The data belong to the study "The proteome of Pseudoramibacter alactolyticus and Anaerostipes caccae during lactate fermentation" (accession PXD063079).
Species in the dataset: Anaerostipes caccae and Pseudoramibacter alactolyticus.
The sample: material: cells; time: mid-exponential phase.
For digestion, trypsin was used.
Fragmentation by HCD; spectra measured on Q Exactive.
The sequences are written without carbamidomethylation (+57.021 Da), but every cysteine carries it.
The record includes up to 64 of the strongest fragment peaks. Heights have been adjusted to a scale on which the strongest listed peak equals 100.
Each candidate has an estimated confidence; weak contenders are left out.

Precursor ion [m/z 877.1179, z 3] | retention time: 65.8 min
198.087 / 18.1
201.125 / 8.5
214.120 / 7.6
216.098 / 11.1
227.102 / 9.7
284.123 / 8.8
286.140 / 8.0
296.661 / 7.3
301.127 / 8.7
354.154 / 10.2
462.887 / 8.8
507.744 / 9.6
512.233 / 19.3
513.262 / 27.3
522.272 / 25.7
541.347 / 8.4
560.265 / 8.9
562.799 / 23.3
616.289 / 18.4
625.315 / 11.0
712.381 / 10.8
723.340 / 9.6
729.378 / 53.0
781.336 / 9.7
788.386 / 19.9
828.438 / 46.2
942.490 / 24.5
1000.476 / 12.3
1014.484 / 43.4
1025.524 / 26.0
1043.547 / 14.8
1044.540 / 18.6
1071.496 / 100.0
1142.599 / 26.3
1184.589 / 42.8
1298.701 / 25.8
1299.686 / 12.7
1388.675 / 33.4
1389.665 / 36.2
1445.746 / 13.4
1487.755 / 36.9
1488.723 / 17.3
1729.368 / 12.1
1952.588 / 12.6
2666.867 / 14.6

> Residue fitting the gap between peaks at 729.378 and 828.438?
The peaks are 99.060 apart, matching valine (V) with residue mass 99.068.

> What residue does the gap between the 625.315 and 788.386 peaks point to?
Gap of 163.071 observed, consistent with residue mass 163.063 for tyrosine (Y).

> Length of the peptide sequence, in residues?
23 residues.

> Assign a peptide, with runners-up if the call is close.
HYAPFLVNTVVGFIGPEYLYDSK
Probability correct: 0.99

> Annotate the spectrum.
198.087: int(NT-H2O); 201.125: int(TV); 214.120: int(VN); 216.098: int(NT); 227.102: int(PE); 284.123: int(GPE); 301.127: b2; 354.154: b3-H2O; 507.744: y8++; 512.233: y4; 513.262: b9-H2O++; 522.272: b9++; 562.799: b10-H2O++; 616.289: b5; 625.315: y5; 729.378: b6; 788.386: y6; 828.438: b7; 942.490: b8; 1014.484: y8; 1025.524: b9-H2O; 1043.547: b9; 1071.496: y9; 1142.599: b10; 1184.589: y10; 1298.701: b12; 1388.675: y12; 1445.746: b13; 1487.755: y13

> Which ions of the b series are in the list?
b2, b5, b6, b7, b8, b9, b10, b12 and b13.

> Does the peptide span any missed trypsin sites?
No missed sites.

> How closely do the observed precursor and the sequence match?
The calculated m/z is 877.1161, so the error is +2.1 ppm.